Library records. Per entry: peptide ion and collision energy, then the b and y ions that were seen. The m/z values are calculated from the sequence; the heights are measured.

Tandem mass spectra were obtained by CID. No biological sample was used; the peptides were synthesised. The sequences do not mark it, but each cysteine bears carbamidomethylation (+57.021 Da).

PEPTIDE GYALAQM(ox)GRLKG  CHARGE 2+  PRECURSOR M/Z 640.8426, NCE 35
mz 204.134 abund 5 <y2>
mz 221.092 abund 17 <b2>
mz 292.129 abund 74 <b3>
mz 317.218 abund 14 <y3>
mz 339.192 abund 2 <y6++>
mz 403.221 abund 2 <y7++>
mz 405.213 abund 31 <b4>
mz 438.740 abund 38 <y8++>
mz 473.319 abund 7 <y4>
mz 476.250 abund 36 <b5>
mz 482.737 abund 17 <b9++>
mz 495.282 abund 43 <y9++>
mz 530.341 abund 100 <y5>
mz 539.279 abund 12 <b10++>
mz 603.327 abund 57 <b11++>
mz 604.309 abund 45 <b6>
mz 612.332 abund 81 <y11++>
mz 677.376 abund 36 <y6>
mz 751.344 abund 12 <b7>
mz 805.435 abund 55 <y7>
mz 808.366 abund 10 <b8>
mz 876.472 abund 76 <y8>
mz 964.467 abund 38 <b9>
mz 989.556 abund 19 <y9>
mz 1060.593 abund 7 <y10>
mz 1077.551 abund 64 <b10>

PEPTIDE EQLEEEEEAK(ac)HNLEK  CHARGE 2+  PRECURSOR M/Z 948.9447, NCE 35
mz 276.155 abund 4 <y2>
mz 371.193 abund 6 <b3>
mz 389.239 abund 14 <y3>
mz 441.246 abund 2 <y7++>
mz 500.235 abund 9 <b4>
mz 503.282 abund 50 <y4>
mz 570.288 abund 4 <y9++>
mz 629.278 abund 12 <b5>
mz 634.810 abund 4 <y10++>
mz 640.341 abund 89 <y5>
mz 697.807 abund 4 <b11++>
mz 699.331 abund 28 <y11++>
mz 754.829 abund 16 <b12++>
mz 758.320 abund 13 <b6>
mz 763.852 abund 22 <y12++>
mz 810.447 abund 69 <y6>
mz 811.371 abund 35 <b13++>
mz 820.394 abund 100 <y13++>
mz 875.892 abund 39 <b14++>
mz 881.484 abund 100 <y7>
mz 884.423 abund 32 <y14++>
mz 887.363 abund 15 <b7>
mz 1010.527 abund 64 <y8>
mz 1016.405 abund 14 <b8>
mz 1087.443 abund 14 <b9>
mz 1139.569 abund 80 <y9>
mz 1257.548 abund 25 <b10>
mz 1268.612 abund 65 <y10>
mz 1394.607 abund 40 <b11>
mz 1397.654 abund 56 <y11>
mz 1508.650 abund 22 <b12>
mz 1526.697 abund 31 <y12>
mz 1621.734 abund 32 <b13>
mz 1639.781 abund 18 <y13>
mz 1750.777 abund 20 <b14>

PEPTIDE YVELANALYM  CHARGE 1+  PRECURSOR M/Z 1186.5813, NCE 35
mz 505.266 abund 2 <b4>
mz 576.303 abund 5 <b5>
mz 611.286 abund 2 <y5>
mz 682.323 abund 2 <y6>
mz 690.346 abund 5 <b6>
mz 761.383 abund 23 <b7>
mz 795.407 abund 4 <y7>
mz 874.467 abund 60 <b8>
mz 924.450 abund 14 <y8>
mz 1037.530 abund 100 <b9>

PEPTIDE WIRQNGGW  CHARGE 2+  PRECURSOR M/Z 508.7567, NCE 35
mz 205.097 abund 47 <y1>
mz 262.119 abund 13 <y2>
mz 300.171 abund 16 <b2>
mz 319.140 abund 6 <y3>
mz 349.690 abund 1 <b5++>
mz 359.175 abund 2 <y6++>
mz 378.201 abund 2 <b6++>
mz 406.712 abund 8 <b7++>
mz 415.717 abund 5 <y7++>
mz 433.183 abund 4 <y4>
mz 456.272 abund 14 <b3>
mz 561.242 abund 5 <y5>
mz 584.330 abund 9 <b4>
mz 698.373 abund 18 <b5>
mz 717.343 abund 100 <y6>
mz 755.395 abund 19 <b6>
mz 812.416 abund 72 <b7>
mz 830.427 abund 32 <y7>

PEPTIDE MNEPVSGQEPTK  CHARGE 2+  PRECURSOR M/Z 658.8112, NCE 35
mz 246.091 abund 12 <b2>
mz 248.160 abund 1 <y2>
mz 345.213 abund 14 <y3>
mz 375.133 abund 31 <b3>
mz 423.222 abund 2 <y8++>
mz 472.186 abund 12 <b4>
mz 474.256 abund 9 <y4>
mz 536.269 abund 10 <y10++>
mz 571.254 abund 10 <b5>
mz 593.291 abund 7 <y11++>
mz 602.314 abund 5 <y5>
mz 715.308 abund 3 <b7>
mz 746.368 abund 27 <y7>
mz 843.367 abund 6 <b8>
mz 845.436 abund 8 <y8>
mz 942.489 abund 100 <y9>
mz 972.409 abund 9 <b9>
mz 1071.532 abund 14 <y10>
mz 1170.510 abund 4 <b11>
mz 1185.575 abund 2 <y11>

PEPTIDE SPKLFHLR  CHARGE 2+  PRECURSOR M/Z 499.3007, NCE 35
mz 175.119 abund 6 <y1>
mz 185.092 abund 4 <b2>
mz 287.173 abund 1 <b5++>
mz 288.203 abund 6 <y2>
mz 313.187 abund 7 <b3>
mz 343.211 abund 3 <y5++>
mz 355.703 abund 2 <b6++>
mz 407.258 abund 100 <y6++>
mz 412.245 abund 2 <b7++>
mz 425.262 abund 15 <y3>
mz 426.271 abund 22 <b4>
mz 455.785 abund 26 <y7++>
mz 572.330 abund 53 <y4>
mz 573.340 abund 21 <b5>
mz 685.414 abund 46 <y5>
mz 710.398 abund 4 <b6>
mz 813.509 abund 13 <y6>
mz 823.482 abund 9 <b7>

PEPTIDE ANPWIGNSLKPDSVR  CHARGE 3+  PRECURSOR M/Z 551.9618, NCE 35
mz 186.087 abund 4 <b2>
mz 536.791 abund 15 <y10++>
mz 541.293 abund 2 <b10++>
mz 573.299 abund 2 <y5>
mz 593.333 abund 7 <y11++>
mz 686.373 abund 7 <y12++>
mz 734.899 abund 100 <y13++>

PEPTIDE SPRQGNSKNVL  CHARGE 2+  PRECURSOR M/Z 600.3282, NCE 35
mz 341.193 abund 2 <b3>
mz 345.213 abund 2 <y3>
mz 428.225 abund 10 <b8++>
mz 469.252 abund 6 <b4>
mz 485.247 abund 69 <b9++>
mz 508.286 abund 10 <y9++>
mz 526.273 abund 24 <b5>
mz 534.781 abund 100 <b10++>
mz 556.812 abund 3 <y10++>
mz 560.340 abund 10 <y5>
mz 640.316 abund 11 <b6>
mz 727.348 abund 3 <b7>
mz 855.443 abund 35 <b8>
mz 859.463 abund 1 <y8>
mz 969.486 abund 3 <b9>
mz 1015.564 abund 1 <y9>
mz 1068.554 abund 2 <b10>

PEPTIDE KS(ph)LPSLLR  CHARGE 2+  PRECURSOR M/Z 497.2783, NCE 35
mz 175.119 abund 11 <y1>
mz 288.203 abund 9 <y2>
mz 293.190 abund 18 <y5++>
mz 296.101 abund 13 <b2>
mz 401.287 abund 4 <y3>
mz 409.185 abund 3 <b3>
mz 410.222 abund 1 <b7++>
mz 433.231 abund 1 <y7++>
mz 488.319 abund 71 <y4>
mz 585.372 abund 100 <y5>
mz 698.456 abund 65 <y6>
mz 706.354 abund 1 <b6>
mz 819.438 abund 7 <b7>
mz 865.454 abund 31 <y7>

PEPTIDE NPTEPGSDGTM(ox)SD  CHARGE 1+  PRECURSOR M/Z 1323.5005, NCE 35
mz 526.181 abund 2 <y5>
mz 785.262 abund 1 <y8>
mz 798.326 abund 4 <b8>
mz 882.315 abund 100 <y9>
mz 956.396 abund 1 <b10>
mz 1011.357 abund 10 <y10>
mz 1103.431 abund 4 <b11>
mz 1112.405 abund 8 <y11>
mz 1190.463 abund 5 <b12>
mz 1209.458 abund 20 <y12>

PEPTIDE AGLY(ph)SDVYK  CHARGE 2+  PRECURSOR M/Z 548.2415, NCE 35
mz 242.150 abund 4 <b3>
mz 310.176 abund 9 <y2>
mz 409.245 abund 8 <y3>
mz 484.212 abund 100 <y7++>
mz 512.723 abund 55 <y8++>
mz 524.271 abund 3 <y4>
mz 611.304 abund 19 <y5>
mz 687.239 abund 6 <b6>
mz 786.307 abund 6 <b7>
mz 854.333 abund 45 <y6>
mz 949.370 abund 5 <b8>
mz 967.417 abund 7 <y7>
mz 1024.439 abund 3 <y8>